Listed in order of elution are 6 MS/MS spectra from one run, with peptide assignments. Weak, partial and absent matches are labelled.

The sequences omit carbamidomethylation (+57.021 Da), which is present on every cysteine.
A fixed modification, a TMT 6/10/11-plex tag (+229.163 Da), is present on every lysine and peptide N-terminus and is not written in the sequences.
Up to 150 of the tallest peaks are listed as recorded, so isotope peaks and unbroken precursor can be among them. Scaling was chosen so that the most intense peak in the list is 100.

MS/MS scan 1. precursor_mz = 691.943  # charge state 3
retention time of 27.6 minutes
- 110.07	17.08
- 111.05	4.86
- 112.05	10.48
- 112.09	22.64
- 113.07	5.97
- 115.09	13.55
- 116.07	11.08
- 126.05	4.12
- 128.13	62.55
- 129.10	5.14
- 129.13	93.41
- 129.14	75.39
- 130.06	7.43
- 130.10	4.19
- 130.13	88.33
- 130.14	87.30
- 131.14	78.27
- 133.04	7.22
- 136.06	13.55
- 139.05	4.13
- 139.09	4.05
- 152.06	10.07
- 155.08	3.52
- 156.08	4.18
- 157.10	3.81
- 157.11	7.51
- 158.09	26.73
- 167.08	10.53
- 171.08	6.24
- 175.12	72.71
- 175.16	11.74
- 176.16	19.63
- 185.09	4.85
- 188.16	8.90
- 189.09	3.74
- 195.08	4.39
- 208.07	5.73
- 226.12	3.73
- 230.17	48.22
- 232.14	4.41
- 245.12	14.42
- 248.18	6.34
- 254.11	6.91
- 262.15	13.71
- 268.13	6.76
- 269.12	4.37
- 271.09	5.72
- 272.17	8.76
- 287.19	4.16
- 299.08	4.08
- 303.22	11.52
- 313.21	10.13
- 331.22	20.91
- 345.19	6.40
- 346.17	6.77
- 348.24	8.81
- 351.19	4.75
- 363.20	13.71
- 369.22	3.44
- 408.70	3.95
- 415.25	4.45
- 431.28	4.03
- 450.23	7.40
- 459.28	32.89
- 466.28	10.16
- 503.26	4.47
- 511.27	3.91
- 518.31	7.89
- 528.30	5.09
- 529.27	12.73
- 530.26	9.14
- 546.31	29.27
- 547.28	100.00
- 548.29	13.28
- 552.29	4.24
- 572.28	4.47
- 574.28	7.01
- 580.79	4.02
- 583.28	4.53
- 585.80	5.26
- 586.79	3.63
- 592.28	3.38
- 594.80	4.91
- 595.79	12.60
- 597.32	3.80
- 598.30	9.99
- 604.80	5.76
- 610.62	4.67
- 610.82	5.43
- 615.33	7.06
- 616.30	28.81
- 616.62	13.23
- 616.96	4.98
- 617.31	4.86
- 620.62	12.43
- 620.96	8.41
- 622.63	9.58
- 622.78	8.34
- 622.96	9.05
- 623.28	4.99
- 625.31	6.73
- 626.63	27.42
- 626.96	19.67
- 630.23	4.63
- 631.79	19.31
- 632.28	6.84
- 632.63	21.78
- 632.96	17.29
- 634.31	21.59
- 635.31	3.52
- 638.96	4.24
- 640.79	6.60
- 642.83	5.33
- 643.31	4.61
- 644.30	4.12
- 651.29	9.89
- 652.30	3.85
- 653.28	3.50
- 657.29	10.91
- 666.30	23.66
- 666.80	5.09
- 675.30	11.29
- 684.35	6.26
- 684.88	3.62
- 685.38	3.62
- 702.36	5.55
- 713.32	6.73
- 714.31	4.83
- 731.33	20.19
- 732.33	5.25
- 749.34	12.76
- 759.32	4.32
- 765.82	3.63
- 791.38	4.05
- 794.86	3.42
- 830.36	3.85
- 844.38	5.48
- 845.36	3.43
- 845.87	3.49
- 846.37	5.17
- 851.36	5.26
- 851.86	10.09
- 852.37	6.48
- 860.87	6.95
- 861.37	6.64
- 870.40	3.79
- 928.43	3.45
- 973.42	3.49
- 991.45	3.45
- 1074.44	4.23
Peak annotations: 112.09 R-NH3 immonium, 128.13 reporter ion, 129.13 reporter ion, 129.14 reporter ion, 130.13 reporter ion, 130.14 reporter ion, 131.14 reporter ion, 133.04 C(cam) immonium, 157.10 PS-CO internal, 157.11 y(1)-H2O, 158.09 y(1)-NH3, 167.08 PS-H2O internal, 171.08 ST-H2O internal, 175.12 y(1), 185.09 PS internal, 189.09 ST internal, 230.17 cleaved tag, 245.12 y(2)-NH3, 262.15 y(2), 303.22 a(1), 331.22 b(1), 345.19 y(3)-H2O, 346.17 y(3)-NH3, 363.20 y(3), 431.28 a(2), 450.23 y(4), 459.28 b(2), 518.31 a(3), 528.30 b(3)-H2O, 529.27 y(5)-H2O, 530.26 y(5)-NH3, 546.31 b(3), 547.28 y(5), 548.29 y(5) isotope, 574.28 b(8)-H3PO4 2+, 615.33 b(4)-H2O, 631.79 b(9)-H3PO4 2+, 632.28 b(9)-H3PO4 2+ isotope, 702.36 b(5)-H3PO4, 731.33 y(7)-H3PO4, 732.33 y(7)-H3PO4 isotope
First choice: TQSSS[Phospho]CERDS[Phospho]PSTSR
Match confidence: about even
Other candidates: TQSS[Phospho]SCERDS[Phospho]PSTSR (about even)
Protein's organism: Homo sapiens

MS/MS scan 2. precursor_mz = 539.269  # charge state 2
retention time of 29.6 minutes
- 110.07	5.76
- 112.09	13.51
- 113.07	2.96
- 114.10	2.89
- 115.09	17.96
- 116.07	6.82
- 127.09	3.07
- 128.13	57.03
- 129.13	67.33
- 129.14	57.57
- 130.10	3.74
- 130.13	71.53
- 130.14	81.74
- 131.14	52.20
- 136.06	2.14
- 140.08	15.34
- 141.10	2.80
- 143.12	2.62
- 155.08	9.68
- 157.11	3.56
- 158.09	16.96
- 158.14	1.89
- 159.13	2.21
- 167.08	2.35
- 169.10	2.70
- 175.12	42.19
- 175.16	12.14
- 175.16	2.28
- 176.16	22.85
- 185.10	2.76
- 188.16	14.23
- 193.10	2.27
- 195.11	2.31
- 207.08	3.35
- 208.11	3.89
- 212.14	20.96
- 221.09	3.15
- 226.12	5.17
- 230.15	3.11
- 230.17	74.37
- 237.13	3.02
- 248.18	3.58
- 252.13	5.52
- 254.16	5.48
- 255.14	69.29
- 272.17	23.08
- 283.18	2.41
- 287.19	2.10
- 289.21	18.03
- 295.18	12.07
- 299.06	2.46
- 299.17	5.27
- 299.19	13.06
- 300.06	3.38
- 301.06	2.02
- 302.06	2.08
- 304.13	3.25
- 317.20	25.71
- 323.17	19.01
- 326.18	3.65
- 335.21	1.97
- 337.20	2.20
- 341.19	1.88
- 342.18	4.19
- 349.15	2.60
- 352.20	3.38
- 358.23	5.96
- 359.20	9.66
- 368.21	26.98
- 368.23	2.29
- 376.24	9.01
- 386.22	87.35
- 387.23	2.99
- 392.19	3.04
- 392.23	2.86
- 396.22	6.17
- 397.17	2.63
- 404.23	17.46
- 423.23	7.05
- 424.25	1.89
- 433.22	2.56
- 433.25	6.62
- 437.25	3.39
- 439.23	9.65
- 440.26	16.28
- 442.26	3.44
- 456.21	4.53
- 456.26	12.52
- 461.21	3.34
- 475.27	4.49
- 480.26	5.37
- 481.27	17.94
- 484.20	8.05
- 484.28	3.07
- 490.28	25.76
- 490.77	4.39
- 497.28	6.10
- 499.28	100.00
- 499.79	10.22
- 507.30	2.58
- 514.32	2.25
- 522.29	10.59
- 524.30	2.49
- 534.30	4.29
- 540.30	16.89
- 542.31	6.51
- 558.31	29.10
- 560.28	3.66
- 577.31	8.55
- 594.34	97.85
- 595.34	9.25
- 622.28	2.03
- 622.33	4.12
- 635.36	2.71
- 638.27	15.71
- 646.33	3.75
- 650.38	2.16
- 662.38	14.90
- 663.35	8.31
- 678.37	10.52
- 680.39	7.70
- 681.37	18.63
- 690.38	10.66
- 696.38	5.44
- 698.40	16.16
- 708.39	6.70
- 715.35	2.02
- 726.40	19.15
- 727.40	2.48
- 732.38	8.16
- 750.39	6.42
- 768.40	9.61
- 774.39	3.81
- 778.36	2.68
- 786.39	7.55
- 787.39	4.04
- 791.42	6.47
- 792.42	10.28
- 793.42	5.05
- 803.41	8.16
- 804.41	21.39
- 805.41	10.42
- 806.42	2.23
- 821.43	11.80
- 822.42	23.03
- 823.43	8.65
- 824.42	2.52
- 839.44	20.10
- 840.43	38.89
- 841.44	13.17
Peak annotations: 112.09 R-NH3 immonium, 128.13 reporter ion, 129.13 reporter ion, 129.14 reporter ion, 130.13 reporter ion, 130.14 reporter ion, 131.14 reporter ion, 157.11 y(1)-H2O, 158.09 y(1)-NH3, 175.12 y(1), 226.12 GPA internal, 230.17 cleaved tag, 252.13 PGP internal, 254.16 y(2)-H2O, 255.14 y(2)-NH3, 272.17 y(2), 289.21 a(1), 317.20 b(1), 323.17 PGPA internal, 326.18 y(3)-NH3, 386.22 b(2)-H3PO4, 387.23 b(2)-H3PO4 isotope, 423.23 y(4)-NH3, 440.26 y(4), 456.21 a(2), 480.26 y(5)-NH3, 484.20 b(2), 490.28 prec-H3PO4 2+, 497.28 y(5), 577.31 y(6)-NH3, 594.34 y(6), 595.34 y(6) isotope, 638.27 b(4), 663.35 y(7)-H3PO4, 708.39 b(6)-H3PO4
First choice: SS[Phospho]PGPAPR
Match confidence: more likely than not
Other candidates: S[Phospho]SPGPAPR (less likely)
Protein's organism: Homo sapiens

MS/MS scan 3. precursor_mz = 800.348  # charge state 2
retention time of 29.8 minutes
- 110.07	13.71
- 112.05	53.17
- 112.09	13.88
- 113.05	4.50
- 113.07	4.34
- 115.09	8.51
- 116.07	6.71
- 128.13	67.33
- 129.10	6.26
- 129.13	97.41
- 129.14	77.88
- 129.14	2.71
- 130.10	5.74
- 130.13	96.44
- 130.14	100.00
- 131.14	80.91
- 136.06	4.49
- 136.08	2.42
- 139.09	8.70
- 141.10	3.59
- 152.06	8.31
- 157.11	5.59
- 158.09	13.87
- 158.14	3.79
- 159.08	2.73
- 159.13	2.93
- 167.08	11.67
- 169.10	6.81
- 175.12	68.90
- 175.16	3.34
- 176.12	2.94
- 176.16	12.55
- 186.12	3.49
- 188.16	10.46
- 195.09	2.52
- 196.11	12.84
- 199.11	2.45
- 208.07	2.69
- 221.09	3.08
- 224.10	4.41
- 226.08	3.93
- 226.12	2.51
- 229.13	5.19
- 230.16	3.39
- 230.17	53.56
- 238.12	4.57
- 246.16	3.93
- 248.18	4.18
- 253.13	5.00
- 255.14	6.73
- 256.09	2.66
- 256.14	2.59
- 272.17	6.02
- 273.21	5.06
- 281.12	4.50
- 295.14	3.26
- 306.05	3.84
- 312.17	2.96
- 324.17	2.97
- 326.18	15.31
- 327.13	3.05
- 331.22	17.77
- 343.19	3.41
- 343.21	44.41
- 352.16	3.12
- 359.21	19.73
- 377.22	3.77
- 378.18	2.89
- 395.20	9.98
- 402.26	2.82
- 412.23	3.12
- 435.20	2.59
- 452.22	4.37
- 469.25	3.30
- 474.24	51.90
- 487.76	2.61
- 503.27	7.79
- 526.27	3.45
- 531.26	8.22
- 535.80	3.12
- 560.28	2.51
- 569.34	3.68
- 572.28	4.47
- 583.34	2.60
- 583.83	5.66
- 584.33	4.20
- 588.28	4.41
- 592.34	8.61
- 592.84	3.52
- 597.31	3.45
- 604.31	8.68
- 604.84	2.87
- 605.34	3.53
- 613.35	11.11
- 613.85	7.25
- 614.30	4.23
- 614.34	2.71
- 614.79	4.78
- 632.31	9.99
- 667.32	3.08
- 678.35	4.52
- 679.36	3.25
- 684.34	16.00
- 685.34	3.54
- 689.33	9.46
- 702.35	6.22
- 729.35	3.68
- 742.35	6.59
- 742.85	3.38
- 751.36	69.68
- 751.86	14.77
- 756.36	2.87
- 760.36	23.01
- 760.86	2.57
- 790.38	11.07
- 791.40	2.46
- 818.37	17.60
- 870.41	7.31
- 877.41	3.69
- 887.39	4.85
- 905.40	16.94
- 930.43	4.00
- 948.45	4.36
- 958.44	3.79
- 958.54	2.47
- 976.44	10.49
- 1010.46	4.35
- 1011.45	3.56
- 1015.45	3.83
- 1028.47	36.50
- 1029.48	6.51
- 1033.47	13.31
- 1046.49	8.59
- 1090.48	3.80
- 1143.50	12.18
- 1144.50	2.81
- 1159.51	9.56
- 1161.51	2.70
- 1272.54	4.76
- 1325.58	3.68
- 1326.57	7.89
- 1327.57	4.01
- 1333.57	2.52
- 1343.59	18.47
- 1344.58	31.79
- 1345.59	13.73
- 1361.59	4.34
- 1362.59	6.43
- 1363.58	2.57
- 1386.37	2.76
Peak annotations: 112.09 R-NH3 immonium, 128.13 reporter ion, 129.13 reporter ion, 129.14 reporter ion, 129.14 reporter ion, 130.13 reporter ion, 130.14 reporter ion, 131.14 reporter ion, 141.10 PA-CO internal, 157.11 y(1)-H2O, 158.09 y(1)-NH3, 159.08 GT internal, 169.10 PA internal, 175.12 y(1), 176.12 y(1) isotope, 229.13 y(2)-NH3, 230.17 cleaved tag, 246.16 y(2), 326.18 y(3)-NH3, 331.22 a(1), 343.21 y(3), 359.21 b(1), 412.23 y(4)-H3PO4, 469.25 y(5)-H3PO4, 474.24 b(2), 503.27 a(3), 526.27 y(6)-H3PO4, 531.26 b(3), 597.31 y(7)-H3PO4, 604.31 a(4), 614.30 b(4)-H2O, 632.31 b(4), 684.34 y(8)-H3PO4, 685.34 y(8)-H3PO4 isotope, 689.33 b(5), 751.36 prec-H3PO4 2+, 751.86 prec-H3PO4 2+ isotope, 790.38 a(6), 818.37 b(6), 870.41 y(10)-H3PO4, 877.41 a(7), 887.39 b(7)-H2O, 905.40 b(7), 948.45 a(8), 958.44 b(8)-H2O, 976.44 b(8), 1015.45 b(9)-H2O, 1028.47 y(12)-H3PO4, 1029.48 y(12)-H3PO4 isotope, 1033.47 b(9), 1090.48 b(10), 1143.50 y(13)-H3PO4, 1144.50 y(13)-H3PO4 isotope, 1159.51 b(11)-H3PO4
First choice: EDGTGESAGGS[Phospho]PAR
Match confidence: almost certain
Mods: phosphorylation on S11; Protein's organism: Homo sapiens

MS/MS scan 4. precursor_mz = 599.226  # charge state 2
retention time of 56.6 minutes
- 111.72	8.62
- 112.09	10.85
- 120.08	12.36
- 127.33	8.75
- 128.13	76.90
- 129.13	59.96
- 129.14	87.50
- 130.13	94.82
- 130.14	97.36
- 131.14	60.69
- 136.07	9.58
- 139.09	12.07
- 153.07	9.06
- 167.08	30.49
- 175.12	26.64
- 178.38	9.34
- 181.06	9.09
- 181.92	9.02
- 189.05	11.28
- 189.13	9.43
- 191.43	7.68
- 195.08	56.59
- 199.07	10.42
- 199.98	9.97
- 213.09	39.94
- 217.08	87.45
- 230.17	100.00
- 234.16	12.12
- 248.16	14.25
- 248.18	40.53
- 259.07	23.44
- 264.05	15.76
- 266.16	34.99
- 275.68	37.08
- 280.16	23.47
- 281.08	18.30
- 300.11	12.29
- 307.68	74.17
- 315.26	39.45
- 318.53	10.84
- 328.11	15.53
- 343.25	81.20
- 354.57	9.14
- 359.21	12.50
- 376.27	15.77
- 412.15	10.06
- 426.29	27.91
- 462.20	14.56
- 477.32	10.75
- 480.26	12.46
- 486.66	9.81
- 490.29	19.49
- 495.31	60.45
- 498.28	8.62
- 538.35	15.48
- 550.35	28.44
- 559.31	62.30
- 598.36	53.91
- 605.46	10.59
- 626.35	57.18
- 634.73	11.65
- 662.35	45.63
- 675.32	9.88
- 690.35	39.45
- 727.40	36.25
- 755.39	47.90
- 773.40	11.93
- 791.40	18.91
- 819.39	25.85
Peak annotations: 128.13 reporter ion, 129.13 reporter ion, 129.14 reporter ion, 130.13 reporter ion, 130.14 reporter ion, 131.14 reporter ion, 217.08 y(2)-CH4SO, 230.17 cleaved tag, 281.08 y(2), 315.26 a(1), 343.25 b(1), 426.29 b(2)-CH4SO, 490.29 b(2), 559.31 b(3)-H3PO4, 690.35 b(4)-H3PO4, 819.39 b(5)-H3PO4
First choice: LM[Oxidation]S[Phospho]MEM[Oxidation]D
Match confidence: almost certain
Mods: oxidation on M2, phosphorylation on S3 and oxidation on M6; Protein's organism: Homo sapiens

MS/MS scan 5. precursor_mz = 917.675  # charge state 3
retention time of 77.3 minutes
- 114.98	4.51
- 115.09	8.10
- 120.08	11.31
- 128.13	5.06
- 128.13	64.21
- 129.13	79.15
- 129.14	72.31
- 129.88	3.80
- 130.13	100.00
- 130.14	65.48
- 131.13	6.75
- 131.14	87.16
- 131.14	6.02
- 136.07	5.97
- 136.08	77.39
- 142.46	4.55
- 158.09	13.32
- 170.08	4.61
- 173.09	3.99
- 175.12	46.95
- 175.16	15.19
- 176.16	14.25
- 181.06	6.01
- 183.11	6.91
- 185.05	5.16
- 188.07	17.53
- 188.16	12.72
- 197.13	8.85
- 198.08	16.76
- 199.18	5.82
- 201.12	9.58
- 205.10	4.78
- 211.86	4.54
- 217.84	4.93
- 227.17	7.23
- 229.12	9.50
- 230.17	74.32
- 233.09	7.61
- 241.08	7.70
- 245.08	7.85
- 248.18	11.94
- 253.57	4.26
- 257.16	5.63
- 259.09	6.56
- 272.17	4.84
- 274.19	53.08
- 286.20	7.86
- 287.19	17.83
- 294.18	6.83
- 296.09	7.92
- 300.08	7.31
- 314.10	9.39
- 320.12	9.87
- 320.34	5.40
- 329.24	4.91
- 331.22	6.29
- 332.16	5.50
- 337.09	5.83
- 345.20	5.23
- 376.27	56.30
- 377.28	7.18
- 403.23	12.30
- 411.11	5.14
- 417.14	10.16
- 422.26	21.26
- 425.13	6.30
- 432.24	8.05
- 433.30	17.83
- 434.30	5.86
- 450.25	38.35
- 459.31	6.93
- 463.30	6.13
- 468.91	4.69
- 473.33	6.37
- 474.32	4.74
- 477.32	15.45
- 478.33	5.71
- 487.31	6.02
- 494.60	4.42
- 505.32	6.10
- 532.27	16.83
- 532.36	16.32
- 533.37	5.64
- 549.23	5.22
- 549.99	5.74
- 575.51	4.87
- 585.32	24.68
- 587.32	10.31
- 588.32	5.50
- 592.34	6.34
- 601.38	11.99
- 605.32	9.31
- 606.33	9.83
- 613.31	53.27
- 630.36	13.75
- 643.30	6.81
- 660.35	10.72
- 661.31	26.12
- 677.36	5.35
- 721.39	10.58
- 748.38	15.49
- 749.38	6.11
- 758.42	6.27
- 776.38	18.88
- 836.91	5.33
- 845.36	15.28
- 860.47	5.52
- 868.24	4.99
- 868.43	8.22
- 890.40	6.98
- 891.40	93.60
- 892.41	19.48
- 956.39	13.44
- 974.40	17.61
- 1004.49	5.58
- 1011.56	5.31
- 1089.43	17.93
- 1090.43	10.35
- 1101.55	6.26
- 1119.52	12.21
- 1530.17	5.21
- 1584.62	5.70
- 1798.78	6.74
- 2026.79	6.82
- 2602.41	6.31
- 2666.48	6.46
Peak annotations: 128.13 reporter ion, 128.13 reporter ion, 129.13 reporter ion, 129.14 reporter ion, 130.13 reporter ion, 130.14 reporter ion, 131.13 reporter ion, 131.14 reporter ion, 131.14 reporter ion, 136.08 Y immonium, 158.09 y(1)-NH3, 175.12 y(1), 201.12 DL-CO internal, 229.12 DL internal, 230.17 cleaved tag, 241.08 EE-H2O internal, 245.08 DE internal, 257.16 y(2)-NH3, 259.09 EE internal, 274.19 y(2), 287.19 b(1), 403.23 y(3), 422.26 a(2), 432.24 b(2)-H2O, 450.25 b(2), 532.27 y(4), 585.32 a(3), 613.31 b(3), 643.30 y(5)-H2O, 661.31 y(5), 748.38 a(4), 749.38 a(4) isotope, 776.38 b(4), 845.36 y(7)-H3PO4, 891.40 b(5), 892.41 b(5) isotope, 974.40 y(8)-H3PO4, 1004.49 b(6), 1089.43 y(9)-H3PO4, 1090.43 y(9)-H3PO4 isotope, 1119.52 b(7)
First choice: GYYYDLDDS[Phospho]YDES[Phospho]DEEEVR
Match confidence: more likely than not
Other candidates: GYYYDLDDSY[Phospho]DES[Phospho]DEEEVR (less likely)
Protein's organism: Homo sapiens

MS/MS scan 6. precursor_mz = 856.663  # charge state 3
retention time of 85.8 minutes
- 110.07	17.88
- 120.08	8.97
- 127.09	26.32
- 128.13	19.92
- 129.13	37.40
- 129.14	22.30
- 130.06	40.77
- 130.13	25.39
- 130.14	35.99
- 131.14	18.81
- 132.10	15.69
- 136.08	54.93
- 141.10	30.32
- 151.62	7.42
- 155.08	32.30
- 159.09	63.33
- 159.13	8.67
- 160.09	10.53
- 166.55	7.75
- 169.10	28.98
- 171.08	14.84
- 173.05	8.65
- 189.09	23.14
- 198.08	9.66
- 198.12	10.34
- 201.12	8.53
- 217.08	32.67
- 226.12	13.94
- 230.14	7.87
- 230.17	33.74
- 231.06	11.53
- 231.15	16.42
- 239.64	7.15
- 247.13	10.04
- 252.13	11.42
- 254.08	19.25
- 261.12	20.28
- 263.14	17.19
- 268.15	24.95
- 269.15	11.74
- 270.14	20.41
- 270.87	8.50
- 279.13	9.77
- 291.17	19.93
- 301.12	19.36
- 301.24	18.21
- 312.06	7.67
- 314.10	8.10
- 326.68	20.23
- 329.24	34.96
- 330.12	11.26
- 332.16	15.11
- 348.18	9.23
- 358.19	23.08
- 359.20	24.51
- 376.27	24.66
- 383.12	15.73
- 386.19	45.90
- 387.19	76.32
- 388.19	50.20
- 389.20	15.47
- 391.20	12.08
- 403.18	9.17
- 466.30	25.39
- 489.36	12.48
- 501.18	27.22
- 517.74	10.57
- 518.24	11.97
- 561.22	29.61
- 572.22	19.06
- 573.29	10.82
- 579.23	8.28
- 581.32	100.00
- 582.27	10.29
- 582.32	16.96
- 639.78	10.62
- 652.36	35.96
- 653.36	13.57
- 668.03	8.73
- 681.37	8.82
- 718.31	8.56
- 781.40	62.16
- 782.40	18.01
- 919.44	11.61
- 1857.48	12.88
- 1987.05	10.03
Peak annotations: 110.07 H immonium, 128.13 reporter ion, 129.13 reporter ion, 129.14 reporter ion, 130.13 reporter ion, 130.14 reporter ion, 131.14 reporter ion, 132.10 y(1), 136.08 Y immonium, 159.09 W immonium, 160.09 W immonium isotope, 226.12 GPA internal, 230.17 cleaved tag, 247.13 y(2), 252.13 PAT-H2O internal, 270.14 PAT internal, 291.17 b(3) 2+, 301.24 a(1), 326.68 b(4) 2+, 329.24 b(1), 348.18 y(3), 391.20 b(5) 2+, 466.30 b(2), 573.29 y(6), 581.32 b(3), 582.32 b(3) isotope, 652.36 b(4), 653.36 b(4) isotope, 781.40 b(5), 782.40 b(5) isotope
First choice: VHDAESS[Phospho]DEDGY[Phospho]DWGPATDL
Match confidence: about even
Other candidates: VHDAES[Phospho]S[Phospho]DEDGYDWGPATDL (less likely); VHDAES[Phospho]SDEDGY[Phospho]DWGPATDL (less likely)
Protein's organism: Homo sapiens

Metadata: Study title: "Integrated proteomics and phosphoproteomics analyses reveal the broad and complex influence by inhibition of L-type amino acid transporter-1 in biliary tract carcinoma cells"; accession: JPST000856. Organism: Homo sapiens. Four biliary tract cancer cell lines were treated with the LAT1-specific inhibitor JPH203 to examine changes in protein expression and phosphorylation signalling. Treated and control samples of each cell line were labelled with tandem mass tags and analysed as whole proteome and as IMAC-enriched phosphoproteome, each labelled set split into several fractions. Experimental condition: strain: KKU-100; material: biliary tract cancer cells; extract: IMAC phosphopeptide enrichment. Protease: trypsin. Instrument for these spectra: Q Exactive.